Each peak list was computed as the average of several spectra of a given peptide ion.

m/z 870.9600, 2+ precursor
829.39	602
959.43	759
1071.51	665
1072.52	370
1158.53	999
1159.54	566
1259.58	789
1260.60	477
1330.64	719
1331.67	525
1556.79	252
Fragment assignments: {"y7": 829.39, "y9 +IE": 1071.51, "y10 +S": 1158.53, "y11 +T": 1259.58, "y12 +A": 1330.64, "y14 +PE": 1556.79, "y9 M+1": 1072.52, "y10 M+1": 1159.54, "y11 M+1": 1260.60, "y12 M+1": 1331.67}
Peptide call: AIPEATSIEEANQIVR
Estimated confidence: very likely
PTMs: none
Theoretical neutral mass: 1739.9054 Da
Explained intensity: 89%

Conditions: The sample was taken from Zea mays. Fragmented by HCD. Fragment masses are of low resolution, good to about 0.5 m/z.